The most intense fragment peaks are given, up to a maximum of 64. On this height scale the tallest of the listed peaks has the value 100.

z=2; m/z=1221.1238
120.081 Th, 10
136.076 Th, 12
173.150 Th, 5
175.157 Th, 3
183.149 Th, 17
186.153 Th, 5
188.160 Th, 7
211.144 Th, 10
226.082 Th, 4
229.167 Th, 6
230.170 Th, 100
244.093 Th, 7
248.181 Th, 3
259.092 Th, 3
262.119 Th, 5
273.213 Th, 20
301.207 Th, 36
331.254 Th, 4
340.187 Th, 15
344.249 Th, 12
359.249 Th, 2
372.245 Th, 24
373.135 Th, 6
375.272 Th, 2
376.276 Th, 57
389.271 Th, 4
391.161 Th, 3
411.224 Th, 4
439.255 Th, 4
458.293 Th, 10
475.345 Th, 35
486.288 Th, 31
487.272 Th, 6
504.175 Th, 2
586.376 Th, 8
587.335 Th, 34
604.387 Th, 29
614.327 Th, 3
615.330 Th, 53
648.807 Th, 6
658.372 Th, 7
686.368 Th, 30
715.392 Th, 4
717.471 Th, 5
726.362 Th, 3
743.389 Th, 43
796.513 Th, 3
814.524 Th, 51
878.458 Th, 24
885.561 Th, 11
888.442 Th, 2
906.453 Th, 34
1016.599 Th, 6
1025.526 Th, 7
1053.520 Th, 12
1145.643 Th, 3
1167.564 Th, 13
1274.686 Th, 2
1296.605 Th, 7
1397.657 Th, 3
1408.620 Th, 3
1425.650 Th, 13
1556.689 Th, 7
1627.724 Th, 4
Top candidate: [+229.1629]-AANEAGYFNEEMAPIEVK[+229.1629]
Assignment confidence: very high
Modifications: a TMT 6/10/11-plex tag on the N-terminus and a TMT 6/10/11-plex tag on K18
Monoisotopic mass: 2440.2350 Da
Precursor mass error: -0.8 ppm
Explained intensity: 94%
Bond coverage: 17 of 17
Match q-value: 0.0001
Protein: 3-ketoacyl-CoA thiolase, mitochondrial (Acaa2, Q8BWT1)
Residues: 192-209
Order not shown by the fragments: none
Interpreted peaks: 230.170: intact tag, 376.276: y1, 615.330: b4, 814.524: y5, 743.389: b6, 301.207: b1, 475.345: y2, 587.335: a4, 906.453: b7, 486.288: b3, 686.368: b5, 604.387: y3, 372.245: b2, 878.458: a7, 273.213: a1, 183.149: int PI-28, 340.187: int PIE, 1425.650: b11, 1167.564: b9, 1053.520: b8, 136.076: imm(Y), 344.249: a2, 885.561: y6, 458.293: a3, 120.081: imm(F), 211.144: int PI, 586.376: y3-18, 244.093: int NE, 1296.605: b10, 658.372: a5, 1556.689: b12, 1025.526: a8, 373.135: int NEE, 1016.599: y7, 262.119: int FN, 717.471: y4, 411.224: int APIE, 715.392: a6, 226.082: int NE-18, 439.255: int PIEV, 1627.724: b13, 1397.657: a11, 1408.620: b11-17, 796.513: y5-18, 391.161: int FNE, 726.362: b6-17, 259.092: int EE, 1145.643: y8, 1274.686: y9, 359.249: y1-17, 888.442: b7-18, 504.175: int NEEM

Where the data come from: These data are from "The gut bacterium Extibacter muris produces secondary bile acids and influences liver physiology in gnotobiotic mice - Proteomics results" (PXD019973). The biological material was derived from Mus musculus. Conditions of this sample: material: liver. Peptides were produced with trypsin as the protease. Data acquired on Q Exactive HF.